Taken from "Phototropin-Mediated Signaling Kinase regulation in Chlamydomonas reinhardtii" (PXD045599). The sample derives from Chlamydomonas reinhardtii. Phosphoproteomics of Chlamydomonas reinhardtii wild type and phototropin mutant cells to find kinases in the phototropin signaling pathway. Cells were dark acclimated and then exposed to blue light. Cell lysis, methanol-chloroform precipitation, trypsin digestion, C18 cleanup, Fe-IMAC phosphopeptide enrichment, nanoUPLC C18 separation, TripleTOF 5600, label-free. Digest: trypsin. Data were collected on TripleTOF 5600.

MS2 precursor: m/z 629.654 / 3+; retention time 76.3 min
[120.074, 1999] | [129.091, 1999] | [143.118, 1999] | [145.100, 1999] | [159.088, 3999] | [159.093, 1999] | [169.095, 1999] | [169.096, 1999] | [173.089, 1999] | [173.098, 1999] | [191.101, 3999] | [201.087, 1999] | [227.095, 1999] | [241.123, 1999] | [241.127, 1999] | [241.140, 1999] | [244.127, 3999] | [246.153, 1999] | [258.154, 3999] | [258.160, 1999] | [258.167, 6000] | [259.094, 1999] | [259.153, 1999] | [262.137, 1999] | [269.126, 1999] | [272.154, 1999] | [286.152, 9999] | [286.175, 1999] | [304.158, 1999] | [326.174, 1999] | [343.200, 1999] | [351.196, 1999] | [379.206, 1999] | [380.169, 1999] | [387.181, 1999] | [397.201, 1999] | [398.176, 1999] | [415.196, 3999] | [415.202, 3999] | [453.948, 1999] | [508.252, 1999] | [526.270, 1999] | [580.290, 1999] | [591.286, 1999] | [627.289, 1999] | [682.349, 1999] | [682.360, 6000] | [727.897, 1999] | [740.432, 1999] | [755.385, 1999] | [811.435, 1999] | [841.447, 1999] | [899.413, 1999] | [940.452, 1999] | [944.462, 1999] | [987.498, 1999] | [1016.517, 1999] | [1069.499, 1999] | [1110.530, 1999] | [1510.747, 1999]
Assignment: WVEPAVEEESKELVATA
Match probability: 0.90
PTMs: none
Molecular formula: C84H131N19O30
Share of listed intensity explained: 28%
Neutral mass: 1885.940 Da
Residues whose order the peaks leave open: W1-V2, P4-V6, S10-V14, T16-A17
Explained peaks: [(159.09, "imm W"), (173.09, "y2-H2O"), (191.10, "y2"), (244.13, "y3-H2O"), (258.16, "a2"), (262.14, "y3"), (286.15, "b2"), (343.20, "y4-H2O"), (415.20, "b3"), (682.36, "b6"), (940.45, "b8"), (1069.50, "b9")]